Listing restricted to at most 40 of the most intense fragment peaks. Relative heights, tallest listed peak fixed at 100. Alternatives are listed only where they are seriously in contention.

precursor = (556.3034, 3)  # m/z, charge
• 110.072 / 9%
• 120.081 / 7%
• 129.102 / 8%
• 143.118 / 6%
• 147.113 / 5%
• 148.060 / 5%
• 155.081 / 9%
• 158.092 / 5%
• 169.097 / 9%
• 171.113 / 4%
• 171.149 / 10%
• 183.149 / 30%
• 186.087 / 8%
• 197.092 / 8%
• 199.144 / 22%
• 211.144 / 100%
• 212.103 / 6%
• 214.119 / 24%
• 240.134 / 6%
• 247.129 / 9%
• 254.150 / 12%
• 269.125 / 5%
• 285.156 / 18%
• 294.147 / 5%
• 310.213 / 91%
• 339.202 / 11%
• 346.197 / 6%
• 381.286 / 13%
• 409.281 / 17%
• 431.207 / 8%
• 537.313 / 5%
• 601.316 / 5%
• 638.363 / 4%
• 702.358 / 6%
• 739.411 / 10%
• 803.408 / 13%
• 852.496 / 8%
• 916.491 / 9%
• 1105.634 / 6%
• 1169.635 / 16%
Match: VNAVNPGVITTGIHM(ox)K, high
Molecular formula: C72H123N21O22S | Error: +0.7 ppm | Bonds covered: 10 of 15 | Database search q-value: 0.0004 | Taxon: Spodoptera frugiperda
Annotated peaks:
H immonium 110.07
y1-H2O 129.10
y1 147.11
b2-NH3 197.09
b2 214.12
internal PGV 254.15
internal NPG 269.13
b3 285.16
y2 294.15
y3 431.21
y5-CH4SO 537.31
y5 601.32
y6-CH4SO 638.36
y6 702.36
y7-CH4SO 739.41
y7 803.41
y8-CH4SO 852.50
y8 916.49
y11-CH4SO 1105.63
y11 1169.64

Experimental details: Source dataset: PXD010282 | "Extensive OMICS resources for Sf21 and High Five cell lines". Species in the dataset: Spodoptera frugiperda and Trichoplusia ni. Sample conditions: strain: Sf21; material: cells; extract: tryptic peptides, high pH reversed-phase prefractionated; method: MaxQuant Andromeda peak list, HCD FTMS. Digestion was done with trypsin. Where isotope peaks gave a fragment's charge, it was converted to its singly charged m/z.